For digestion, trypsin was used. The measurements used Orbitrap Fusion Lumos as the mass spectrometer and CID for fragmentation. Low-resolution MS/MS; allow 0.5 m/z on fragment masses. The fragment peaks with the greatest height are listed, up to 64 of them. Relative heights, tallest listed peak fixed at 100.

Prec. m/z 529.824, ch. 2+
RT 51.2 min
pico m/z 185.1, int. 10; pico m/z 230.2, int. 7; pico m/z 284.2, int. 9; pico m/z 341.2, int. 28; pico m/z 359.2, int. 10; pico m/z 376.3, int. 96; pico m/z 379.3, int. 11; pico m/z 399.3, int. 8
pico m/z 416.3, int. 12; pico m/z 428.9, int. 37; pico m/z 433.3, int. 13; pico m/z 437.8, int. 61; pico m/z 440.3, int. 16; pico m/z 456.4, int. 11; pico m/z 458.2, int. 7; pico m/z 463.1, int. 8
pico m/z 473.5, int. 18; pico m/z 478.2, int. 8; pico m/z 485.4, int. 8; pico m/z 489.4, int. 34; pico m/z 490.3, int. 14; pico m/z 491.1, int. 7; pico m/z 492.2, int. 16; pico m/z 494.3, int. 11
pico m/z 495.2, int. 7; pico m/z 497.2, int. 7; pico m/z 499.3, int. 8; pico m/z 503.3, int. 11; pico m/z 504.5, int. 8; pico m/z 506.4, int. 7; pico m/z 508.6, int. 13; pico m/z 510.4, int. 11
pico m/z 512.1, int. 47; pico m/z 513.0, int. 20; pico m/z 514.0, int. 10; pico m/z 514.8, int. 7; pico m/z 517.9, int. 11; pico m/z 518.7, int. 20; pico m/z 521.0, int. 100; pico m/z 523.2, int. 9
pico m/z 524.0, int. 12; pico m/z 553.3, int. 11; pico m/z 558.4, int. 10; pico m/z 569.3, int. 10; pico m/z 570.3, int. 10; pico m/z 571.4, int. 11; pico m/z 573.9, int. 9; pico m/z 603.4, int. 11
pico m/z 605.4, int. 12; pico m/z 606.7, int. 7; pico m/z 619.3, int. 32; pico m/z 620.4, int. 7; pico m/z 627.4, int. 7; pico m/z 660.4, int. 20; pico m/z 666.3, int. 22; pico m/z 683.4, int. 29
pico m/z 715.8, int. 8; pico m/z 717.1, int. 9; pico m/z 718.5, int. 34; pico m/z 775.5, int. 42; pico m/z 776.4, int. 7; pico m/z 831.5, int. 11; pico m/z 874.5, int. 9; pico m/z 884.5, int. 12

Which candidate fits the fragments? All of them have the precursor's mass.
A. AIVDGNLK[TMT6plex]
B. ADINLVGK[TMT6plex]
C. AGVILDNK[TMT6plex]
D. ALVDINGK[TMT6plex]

Answer: A
Matched b and y ions: 14 for A, 4 for B, 11 for C and 12 for D.

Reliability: 99%
Assigned peaks: 376.3 y1; 489.4 y2; 603.4 y3; 660.4 y4; 775.5 y5; 874.5 y6; 437.8 y6²⁺; 494.3 y7²⁺; 185.1 b2; 284.2 b3; 399.3 b4; 683.4 b7; 359.2 y1-NH3; 428.9 y6-H2O²⁺; 553.3 b6-NH3; 666.3 b7-NH3; 521.0 parent-H2O²⁺; 490.3 y2 M+1; 776.4 y5 M+1